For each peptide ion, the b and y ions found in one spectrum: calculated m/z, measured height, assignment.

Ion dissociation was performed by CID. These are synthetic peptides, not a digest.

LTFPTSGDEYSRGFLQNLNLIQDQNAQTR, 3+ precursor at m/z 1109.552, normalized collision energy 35
404.225 = 15 y3
459.260 = 15 b4
475.262 = 30 y4
589.305 = 45 y5
647.340 = 30 b6
650.834 = 15 y11++
704.361 = 30 b7
706.328 = 15 b13++
707.376 = 30 y12++
717.364 = 166 y6
764.397 = 15 y13++
819.388 = 45 b8
828.427 = 61 y14++
832.391 = 257 y7
836.404 = 30 b15++
884.969 = 76 y15++
900.434 = 45 b16++
948.431 = 76 b9
957.455 = 45 b17++
958.503 = 61 y16++
960.449 = 484 y8
987.014 = 61 y17++
1013.997 = 166 b18++
1071.019 = 197 b19++
1073.533 = 393 y9
1127.561 = 61 b20++
1184.103 = 136 b21++
1186.617 = 136 y10
1190.112 = 76 y20++
1198.526 = 91 b11
1248.132 = 91 b22++
1254.633 = 106 y21++
1300.660 = 242 y11
1305.645 = 151 b23++
1312.147 = 61 y22++
1340.657 = 303 y23++
1354.627 = 45 b12
1369.675 = 45 b24++
1384.173 = 121 y24++
1411.649 = 30 b13
1413.745 = 61 y12
1426.696 = 61 b25++
1434.697 = 136 y25++
1462.215 = 45 b26++
1483.224 = 999 y26++
1526.244 = 61 b27++
1527.787 = 61 y13
1556.758 = 182 y27++
1558.717 = 61 b14
1576.768 = 76 b28++
1607.282 = 30 y28++
1671.801 = 45 b15
1799.860 = 30 b16

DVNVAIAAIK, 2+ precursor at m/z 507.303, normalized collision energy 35
147.113 = 20 y1
215.103 = 180 b2
260.197 = 110 y2
329.146 = 190 b3
331.234 = 150 y3
400.255 = 250 y8++
402.271 = 190 y4
428.214 = 599 b4
449.790 = 60 y9++
499.251 = 480 b5
515.355 = 270 y5
586.392 = 999 y6
612.335 = 130 b6
683.372 = 140 b7
685.461 = 160 y7
754.409 = 130 b8
799.504 = 659 y8
867.493 = 120 b9

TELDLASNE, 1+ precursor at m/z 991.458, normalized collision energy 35
344.182 = 40 b3
349.135 = 20 y3
420.173 = 90 y4
459.209 = 140 b4
533.257 = 130 y5
572.293 = 260 b5
643.330 = 999 b6
648.284 = 90 y6
730.362 = 519 b7
761.368 = 270 y7
844.405 = 529 b8

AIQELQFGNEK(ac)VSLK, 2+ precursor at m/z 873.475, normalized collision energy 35
260.197 = 10 y2
313.187 = 40 b3
347.229 = 440 y3
442.230 = 190 b4
446.297 = 160 y4
555.314 = 330 b5
616.403 = 180 y5
683.372 = 250 b6
700.364 = 50 b12++
717.385 = 20 y12++
745.445 = 110 y6
781.415 = 280 y13++
800.422 = 10 b14++
830.441 = 559 b7
859.488 = 200 y7
887.462 = 70 b8
916.510 = 999 y8
1001.505 = 70 b9
1063.578 = 899 y9
1130.548 = 120 b10
1191.637 = 629 y10
1300.653 = 170 b11
1304.721 = 140 y11
1399.722 = 669 b12
1433.763 = 80 y12
1486.754 = 50 b13
1599.838 = 100 b14

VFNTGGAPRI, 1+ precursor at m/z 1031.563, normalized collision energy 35
361.187 = 30 b3
385.256 = 240 y3
456.293 = 70 y4
462.235 = 40 b4
513.314 = 140 y5
570.336 = 270 y6
576.278 = 30 b6
647.315 = 230 b7
671.383 = 230 y7
785.426 = 220 y8
900.469 = 999 b9
932.495 = 60 y9

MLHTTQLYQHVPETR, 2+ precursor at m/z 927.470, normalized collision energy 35
276.167 = 120 y2
382.191 = 50 b3
405.209 = 20 y3
483.238 = 30 b4
502.262 = 999 y4
584.286 = 30 b5
601.330 = 220 y5
676.843 = 10 b11++
686.354 = 20 y11++
712.345 = 70 b6
736.878 = 50 y12++
738.389 = 250 y6
789.890 = 20 b13++
805.408 = 430 y13++
825.429 = 130 b7
861.950 = 50 y14++
866.448 = 200 y7
988.492 = 130 b8
1029.511 = 280 y8
1116.551 = 150 b9
1142.595 = 170 y9
1253.609 = 250 b10
1270.654 = 120 y10
1352.678 = 979 b11
1371.702 = 140 y11
1472.749 = 120 y12
1578.773 = 80 b13
1679.821 = 20 b14

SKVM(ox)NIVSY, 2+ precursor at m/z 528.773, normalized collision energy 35
182.081 = 210 y1
216.134 = 30 b2
269.113 = 689 y2
315.203 = 10 b3
345.186 = 20 b6++
368.182 = 140 y3
394.720 = 40 b7++
438.236 = 280 b8++
462.238 = 120 b4
481.266 = 40 y4
576.281 = 40 b5
595.309 = 70 y5
689.365 = 230 b6
742.344 = 20 y6
788.433 = 999 b7
841.412 = 50 y7
875.466 = 320 b8

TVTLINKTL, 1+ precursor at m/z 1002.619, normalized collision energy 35
302.171 = 20 b3
361.245 = 10 y3
415.255 = 110 b4
475.287 = 120 y4
528.339 = 150 b5
588.372 = 60 y5
642.382 = 90 b6
701.456 = 60 y6
770.477 = 200 b7
802.503 = 140 y7
871.525 = 999 b8

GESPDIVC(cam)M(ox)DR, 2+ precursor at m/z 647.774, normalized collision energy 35
274.103 = 40 b3
290.146 = 20 y2
437.181 = 50 y3
486.183 = 30 b5
511.226 = 819 y8++
554.742 = 999 y9++
597.212 = 390 y4
599.267 = 220 b6
619.263 = 100 y10++
696.280 = 420 y5
698.336 = 190 b7
809.364 = 90 y6
858.366 = 20 b8
924.391 = 50 y7
1005.402 = 20 b9
1021.444 = 180 y8
1108.476 = 60 y9
1120.429 = 20 b10

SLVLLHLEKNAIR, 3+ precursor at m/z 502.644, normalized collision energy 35
201.123 = 60 b2
300.192 = 30 b3
413.276 = 20 b4
422.256 = 20 y7++
473.283 = 30 y4
490.785 = 30 y8++
547.327 = 150 y9++
603.870 = 210 y10++
653.404 = 999 y11++
709.946 = 10 y12++

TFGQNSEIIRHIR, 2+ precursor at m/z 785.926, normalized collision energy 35
249.123 = 20 b2
288.203 = 30 y2
404.269 = 20 y6++
425.262 = 180 y3
434.203 = 10 b4
468.791 = 20 y7++
512.307 = 30 y8++
548.246 = 20 b5
569.328 = 40 y9++
581.363 = 30 y4
633.357 = 40 y10++
635.278 = 30 b6
642.328 = 90 b11++
661.868 = 110 y11++
694.447 = 20 y5
698.870 = 70 b12++
735.402 = 60 y12++
764.321 = 999 b7
807.531 = 80 y6
877.405 = 20 b8
936.574 = 10 y7
990.489 = 10 b9
1023.606 = 20 y8
1146.590 = 120 b10
1283.649 = 50 b11
1396.733 = 210 b12

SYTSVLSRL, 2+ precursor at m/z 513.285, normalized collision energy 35
251.103 = 150 b2
288.203 = 160 y2
352.150 = 100 b3
375.235 = 330 y3
388.237 = 70 y7++
439.182 = 639 b4
447.738 = 999 b8++
488.319 = 739 y4
538.251 = 230 b5
587.388 = 90 y5
651.335 = 150 b6
674.420 = 180 y6
738.367 = 90 b7
775.467 = 390 y7
894.468 = 450 b8

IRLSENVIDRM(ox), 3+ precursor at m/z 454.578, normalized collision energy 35
275.636 = 270 y4++
322.154 = 20 y2
325.171 = 40 y5++
357.201 = 80 b6++
382.192 = 40 y6++
406.735 = 739 b7++
437.181 = 529 y3
463.277 = 80 b8++
520.790 = 10 b9++
550.265 = 999 y4
599.351 = 110 b5
649.334 = 30 y5
713.394 = 170 b6
812.462 = 220 b7

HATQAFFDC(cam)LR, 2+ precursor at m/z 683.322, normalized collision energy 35
209.103 = 178 b2
288.203 = 22 y2
310.151 = 55 b3
355.668 = 11 y5++
429.202 = 55 y6++
438.210 = 67 b4
448.234 = 300 y3
509.247 = 111 b5
528.750 = 11 y8++
563.261 = 100 y4
579.274 = 67 y9++
596.266 = 11 b10++
614.793 = 33 y10++
656.315 = 222 b6
710.329 = 233 y5
803.383 = 67 b7
857.397 = 300 y6
918.410 = 211 b8
928.435 = 255 y7
1056.493 = 200 y8
1078.441 = 22 b9
1157.541 = 999 y9
1191.525 = 55 b10
1228.578 = 322 y10